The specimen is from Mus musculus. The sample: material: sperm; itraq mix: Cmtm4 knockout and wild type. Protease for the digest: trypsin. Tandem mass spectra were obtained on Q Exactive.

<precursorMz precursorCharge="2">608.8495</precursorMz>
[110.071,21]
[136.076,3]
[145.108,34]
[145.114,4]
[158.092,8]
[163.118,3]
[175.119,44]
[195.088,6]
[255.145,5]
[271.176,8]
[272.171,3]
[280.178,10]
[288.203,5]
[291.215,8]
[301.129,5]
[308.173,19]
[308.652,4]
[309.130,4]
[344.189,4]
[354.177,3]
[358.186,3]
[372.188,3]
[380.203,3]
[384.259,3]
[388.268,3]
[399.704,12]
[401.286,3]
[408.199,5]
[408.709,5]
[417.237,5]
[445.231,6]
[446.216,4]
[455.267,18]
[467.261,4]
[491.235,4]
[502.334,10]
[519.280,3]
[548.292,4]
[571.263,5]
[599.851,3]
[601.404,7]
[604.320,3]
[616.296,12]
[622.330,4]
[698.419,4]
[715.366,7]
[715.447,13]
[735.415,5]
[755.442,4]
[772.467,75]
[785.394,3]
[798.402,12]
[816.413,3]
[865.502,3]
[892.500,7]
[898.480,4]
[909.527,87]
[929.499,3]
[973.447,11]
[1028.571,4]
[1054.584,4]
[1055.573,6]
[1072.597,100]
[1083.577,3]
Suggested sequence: [+144.1021]-YHGNVTLLR
Estimated probability: 0.99
Alternative assignments: -
Mods: an iTRAQ 4-plex tag on the N-terminus; Theoretical neutral mass: 1215.6846 Da; Error: -0.1 ppm; Matched intensity: 68%; Cleavages seen: 8 of 8; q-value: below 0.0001; From protein: Fatty acid synthase (Fasn, P19096); Residues: 2432-2440; Residues whose order the peaks leave open: none
Assignments:
| m/z | ion |
|---|---|
| 175.119 | y1 |
| 288.203 | y2 |
| 401.286 | y3 |
| 502.334 | y4 |
| 601.404 | y5 |
| 715.447 | y6 |
| 772.467 | y7 |
| 909.527 | y8 |
| 455.267 | y8++ |
| 308.173 | b1 |
| 445.231 | b2 |
| 616.296 | b4 |
| 308.652 | b4++ |
| 715.366 | b5 |
| 358.186 | b5++ |
| 816.413 | b6 |
| 408.709 | b6++ |
| 929.499 | b7 |
| 158.092 | y1-NH3 |
| 271.176 | y2-NH3 |
| 384.259 | y3-NH3 |
| 698.419 | y6-NH3 |
| 755.442 | y7-NH3 |
| 892.500 | y8-NH3 |
| 798.402 | b6-H2O |
| 399.704 | b6-H2O++ |
| 280.178 | a1 |
| 417.237 | a2 |
| 195.088 | internal HG |
| 309.130 | internal HGN |
| 372.188 | internal GNVT |
| 408.199 | internal HGNV |
| 110.071 | imm H |
| 136.076 | imm Y |
| 145.108 | intact tag |